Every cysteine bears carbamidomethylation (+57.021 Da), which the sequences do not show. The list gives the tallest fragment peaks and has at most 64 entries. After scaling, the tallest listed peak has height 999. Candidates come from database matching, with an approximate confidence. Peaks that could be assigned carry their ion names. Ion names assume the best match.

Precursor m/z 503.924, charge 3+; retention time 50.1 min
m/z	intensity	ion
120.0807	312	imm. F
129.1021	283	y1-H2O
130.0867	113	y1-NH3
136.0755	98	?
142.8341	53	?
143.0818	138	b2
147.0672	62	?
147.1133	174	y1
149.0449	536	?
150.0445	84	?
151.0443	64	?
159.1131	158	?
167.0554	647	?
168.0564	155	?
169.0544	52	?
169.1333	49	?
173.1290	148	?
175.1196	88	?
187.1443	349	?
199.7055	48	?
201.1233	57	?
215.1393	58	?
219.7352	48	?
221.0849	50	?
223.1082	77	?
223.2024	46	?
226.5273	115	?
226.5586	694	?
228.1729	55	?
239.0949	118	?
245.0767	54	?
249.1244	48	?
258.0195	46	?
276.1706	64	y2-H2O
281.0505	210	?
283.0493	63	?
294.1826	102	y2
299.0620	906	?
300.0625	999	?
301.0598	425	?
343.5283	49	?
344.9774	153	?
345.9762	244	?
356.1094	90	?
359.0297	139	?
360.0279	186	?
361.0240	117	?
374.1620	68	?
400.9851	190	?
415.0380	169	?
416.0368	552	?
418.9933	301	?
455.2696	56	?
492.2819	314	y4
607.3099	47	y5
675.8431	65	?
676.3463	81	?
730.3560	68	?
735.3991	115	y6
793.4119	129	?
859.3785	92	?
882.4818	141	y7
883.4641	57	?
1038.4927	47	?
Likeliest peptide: AAQDELFKDPTFK (strong)
Modified residues: none
Elemental formula: C69H104N16O22
Theoretical neutral mass: 1508.7511 Da
Intensity explained: 16%
Cleavages seen: 7 of 12
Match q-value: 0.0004
Protein: Peptidase M20 dimerisation domain-containing protein (FOMPIDRAFT_1063152, S8DM60)
Position in protein: 380-392
Residues the ladder does not order: Q3-L6, P10-T11

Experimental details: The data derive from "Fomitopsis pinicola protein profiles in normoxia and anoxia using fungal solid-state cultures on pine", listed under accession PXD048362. The sample was sourced from Fomitopsis pinicola. The digestion used trypsin. MS used: Orbitrap Exploris 480.